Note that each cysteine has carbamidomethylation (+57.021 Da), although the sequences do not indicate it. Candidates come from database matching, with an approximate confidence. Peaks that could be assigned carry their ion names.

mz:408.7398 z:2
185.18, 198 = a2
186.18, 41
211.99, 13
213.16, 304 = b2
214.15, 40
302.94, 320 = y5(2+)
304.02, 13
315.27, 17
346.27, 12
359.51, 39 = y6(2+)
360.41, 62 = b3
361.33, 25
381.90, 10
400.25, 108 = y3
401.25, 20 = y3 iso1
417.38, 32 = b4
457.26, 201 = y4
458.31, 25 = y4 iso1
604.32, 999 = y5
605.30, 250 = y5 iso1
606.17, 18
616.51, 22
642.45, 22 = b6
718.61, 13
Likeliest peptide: VLFGPQR (very high)
Modified residues: none
Chemical formula: C38H61N11O9
Calculated mass: 815.4654 Da
Error: -0.4 ppm
Explained intensity: 92%
Backbone bonds with an ion: 5 of 6

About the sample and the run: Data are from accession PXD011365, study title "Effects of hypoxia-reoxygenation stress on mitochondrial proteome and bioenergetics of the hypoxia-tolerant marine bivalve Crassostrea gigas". This sample is of Magallana gigas origin. The sample: material: gill mitochondria; extract: phosphoprotein-enriched mitochondrial proteins. The proteins were cleaved with trypsin. MS2 resolution: low (0.5 m/z tolerance).